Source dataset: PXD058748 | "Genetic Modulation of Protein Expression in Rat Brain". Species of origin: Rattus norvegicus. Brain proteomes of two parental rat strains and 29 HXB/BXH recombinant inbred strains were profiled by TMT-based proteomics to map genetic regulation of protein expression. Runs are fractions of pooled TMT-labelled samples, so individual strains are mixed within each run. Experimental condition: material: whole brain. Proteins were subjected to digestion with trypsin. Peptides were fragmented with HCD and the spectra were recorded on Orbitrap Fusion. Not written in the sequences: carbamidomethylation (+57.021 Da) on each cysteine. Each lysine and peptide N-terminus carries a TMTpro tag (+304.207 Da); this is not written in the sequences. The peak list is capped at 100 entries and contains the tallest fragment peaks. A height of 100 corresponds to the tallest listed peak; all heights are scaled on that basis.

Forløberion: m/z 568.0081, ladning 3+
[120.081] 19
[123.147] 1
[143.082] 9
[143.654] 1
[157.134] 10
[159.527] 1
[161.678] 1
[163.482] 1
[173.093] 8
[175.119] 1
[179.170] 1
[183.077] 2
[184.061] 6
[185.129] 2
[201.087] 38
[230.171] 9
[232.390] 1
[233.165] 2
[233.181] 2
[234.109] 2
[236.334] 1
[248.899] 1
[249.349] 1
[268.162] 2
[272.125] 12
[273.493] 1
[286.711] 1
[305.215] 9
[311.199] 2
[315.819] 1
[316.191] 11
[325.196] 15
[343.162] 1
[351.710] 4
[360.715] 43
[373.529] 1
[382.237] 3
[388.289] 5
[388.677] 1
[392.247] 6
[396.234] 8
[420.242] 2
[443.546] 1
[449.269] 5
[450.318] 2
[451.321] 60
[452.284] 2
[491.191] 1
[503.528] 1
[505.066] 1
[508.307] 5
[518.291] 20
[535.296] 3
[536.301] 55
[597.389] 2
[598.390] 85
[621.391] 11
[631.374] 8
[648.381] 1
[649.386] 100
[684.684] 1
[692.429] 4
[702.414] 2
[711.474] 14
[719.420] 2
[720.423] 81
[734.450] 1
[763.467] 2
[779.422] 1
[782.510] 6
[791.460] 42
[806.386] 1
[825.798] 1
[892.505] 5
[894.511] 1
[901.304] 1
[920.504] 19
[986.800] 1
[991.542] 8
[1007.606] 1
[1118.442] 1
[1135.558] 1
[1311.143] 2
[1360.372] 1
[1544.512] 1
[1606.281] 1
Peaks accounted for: 120.081 -> imm(F), 143.082 -> int. AA, 157.134 -> int. LA-CO, 173.093 -> int. AE-CO, 183.077 -> int. AE-H2O, 185.129 -> int. LA, 201.087 -> int. AE, 272.125 -> int. AAE, 305.215 -> whole tag, 343.162 -> int. AAEA, 392.247 -> b1, 449.269 -> b2, 451.321 -> y1, 508.307 -> a3, 518.291 -> b3-H2O, 536.301 -> b3, 598.390 -> y2, 621.391 -> a4, 631.374 -> b4-H2O, 649.386 -> b4, 692.429 -> a5, 702.414 -> b5-H2O, 711.474 -> y3, 720.423 -> b5, 763.467 -> a6, 782.510 -> y4, 791.460 -> b6, 892.505 -> a7, 920.504 -> b7, 991.542 -> b8
Suggested sequence: SGSLAAEAIFK
Reliability: 99%
Mods: only the fixed ones | Molecular formula: C65[13C]14H130N14[15N]4O22 | Precursor error: +3.9 ppm | Matched intensity: 79% | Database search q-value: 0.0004 | Source protein: Electron transfer flavoprotein-ubiquinone oxidoreductase, mitochondrial (Etfdh, Q6UPE1) | Position in protein: 405-415 | Protein's organism: Rattus norvegicus | Observed mass: 1701.002 Da